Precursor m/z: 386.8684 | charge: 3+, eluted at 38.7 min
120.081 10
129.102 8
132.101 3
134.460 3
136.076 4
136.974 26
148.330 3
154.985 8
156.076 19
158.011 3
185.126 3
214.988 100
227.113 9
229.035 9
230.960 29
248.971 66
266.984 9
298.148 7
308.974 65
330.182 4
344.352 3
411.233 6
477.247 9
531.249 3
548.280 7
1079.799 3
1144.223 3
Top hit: KSNFAEALAAH (confidence 99%)
Formula: C51H79N15O16 | Calculated mass: 1157.5829 Da | Precursor mass error: +0.4 ppm | Intensity explained: 17% | Bonds covered: 6 of 10 | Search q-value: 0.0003 | Protein match: Protein disulfide-isomerase (P4HB, P07237) | Protein positions: 31-41
Peak assignments: 156.08: y1, 120.08: immonium F, 477.25: b4, 227.11: y2, 548.28: b5, 298.15: y3, 411.23: y4, 531.25: b5-NH3

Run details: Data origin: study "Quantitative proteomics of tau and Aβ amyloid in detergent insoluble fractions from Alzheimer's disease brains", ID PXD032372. Sample from Homo sapiens. Conditions of this sample: material: frontal cortex; clinical group: Alzheimer's disease. Enzyme: Lys-N. Instrument = Orbitrap Eclipse; fragmentation = HCD.